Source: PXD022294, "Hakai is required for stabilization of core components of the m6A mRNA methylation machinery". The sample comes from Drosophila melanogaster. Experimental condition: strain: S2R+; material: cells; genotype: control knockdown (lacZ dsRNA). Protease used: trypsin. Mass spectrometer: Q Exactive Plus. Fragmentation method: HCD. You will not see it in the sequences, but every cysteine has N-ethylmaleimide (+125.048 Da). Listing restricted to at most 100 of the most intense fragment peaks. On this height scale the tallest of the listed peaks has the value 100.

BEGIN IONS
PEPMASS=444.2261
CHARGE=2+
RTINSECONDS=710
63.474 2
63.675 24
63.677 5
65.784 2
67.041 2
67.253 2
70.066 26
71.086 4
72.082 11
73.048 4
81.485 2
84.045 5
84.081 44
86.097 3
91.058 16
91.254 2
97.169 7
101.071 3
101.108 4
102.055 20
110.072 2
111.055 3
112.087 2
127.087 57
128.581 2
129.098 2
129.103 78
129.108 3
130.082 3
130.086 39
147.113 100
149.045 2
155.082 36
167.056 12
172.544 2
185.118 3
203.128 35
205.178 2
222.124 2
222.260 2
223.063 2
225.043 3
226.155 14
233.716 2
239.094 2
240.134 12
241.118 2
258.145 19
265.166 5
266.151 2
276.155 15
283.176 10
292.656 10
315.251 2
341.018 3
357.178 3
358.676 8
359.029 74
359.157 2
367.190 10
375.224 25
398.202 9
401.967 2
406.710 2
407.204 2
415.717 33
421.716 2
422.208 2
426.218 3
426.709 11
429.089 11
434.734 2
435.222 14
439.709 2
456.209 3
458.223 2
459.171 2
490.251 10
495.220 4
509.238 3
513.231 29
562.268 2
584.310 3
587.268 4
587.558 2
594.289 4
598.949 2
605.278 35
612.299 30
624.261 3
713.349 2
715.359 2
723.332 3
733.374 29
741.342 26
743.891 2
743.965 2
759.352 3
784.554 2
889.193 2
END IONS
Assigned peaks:
147.11  y1
276.16  y2
375.22  y3
490.25  y4
605.28  y5
733.37  y6
367.19  y6++
415.72  y7++
155.08  b2
283.18  b3
398.20  b4
513.23  b5
612.30  b6
741.34  b7
129.10  y1-H2O
130.09  y1-NH3
258.15  y2-H2O
587.27  y5-H2O
715.36  y6-H2O
358.68  y6-NH3++
406.71  y7-H2O++
407.20  y7-NH3++
265.17  b3-H2O
266.15  b3-NH3
495.22  b5-H2O
594.29  b6-H2O
723.33  b7-H2O
127.09  a2
713.35  a7
435.22  prec-H2O++
226.16  PK internal
359.16  KDD internal
456.21  PKDD internal
458.22  KDDV internal
459.17  DDVE internal
70.07  P immonium
72.08  V immonium
84.05  E-H2O immonium
84.08  K-NH3 immonium
101.11  K immonium
102.06  E immonium
Candidate sequences:
1. GPKDDVEK: 99%
Modified residues: none | Formula: C37H62N10O15 | Monoisotopic mass: 886.4396 Da | Error: -2.2 ppm | Cleavages seen: 7 of 7 | Measured neutral mass: 886.438 Da | Order taken from the database: none